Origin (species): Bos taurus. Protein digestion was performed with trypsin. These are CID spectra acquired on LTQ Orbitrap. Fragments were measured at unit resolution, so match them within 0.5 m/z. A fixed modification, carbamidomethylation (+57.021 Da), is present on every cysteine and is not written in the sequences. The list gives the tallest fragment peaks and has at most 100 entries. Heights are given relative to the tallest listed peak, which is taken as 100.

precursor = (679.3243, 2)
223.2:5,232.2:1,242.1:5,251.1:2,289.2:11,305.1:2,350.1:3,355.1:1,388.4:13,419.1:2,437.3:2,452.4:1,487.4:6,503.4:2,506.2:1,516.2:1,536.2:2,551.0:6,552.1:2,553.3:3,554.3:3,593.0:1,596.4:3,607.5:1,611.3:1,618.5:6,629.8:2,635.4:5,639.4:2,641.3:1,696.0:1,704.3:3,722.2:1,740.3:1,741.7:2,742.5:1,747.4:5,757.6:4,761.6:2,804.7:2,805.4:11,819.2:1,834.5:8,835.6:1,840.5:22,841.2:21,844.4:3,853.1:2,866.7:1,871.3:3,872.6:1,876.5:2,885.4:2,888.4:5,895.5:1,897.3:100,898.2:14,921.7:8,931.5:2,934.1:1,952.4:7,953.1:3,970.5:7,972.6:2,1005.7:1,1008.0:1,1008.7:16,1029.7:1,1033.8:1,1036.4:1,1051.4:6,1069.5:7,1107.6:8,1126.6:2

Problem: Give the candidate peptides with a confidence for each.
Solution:
#1 SYVSSSEMVVGGR - 99%

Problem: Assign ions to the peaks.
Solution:
| m/z | ion |
|---|---|
| 223.2 | a2+ |
| 251.1 | b2+ |
| 289.2 | y3+ |
| 350.1 | b3+ |
| 388.4 | y4+ |
| 419.1 | b4-H2O+ |
| 487.4 | y5+ |
| 618.5 | y6+ |
| 747.4 | y7+ |
| 834.5 | y8+ |
| 835.6 | y8+ isotope |
| 871.3 | b8+ |
| 921.7 | y9+ |
| 952.4 | b9-H2O+ |
| 970.5 | b9+ |
| 1008.7 | y10+ |
| 1069.5 | b10+ |
| 1107.6 | y11+ |
| 1126.6 | b11+ |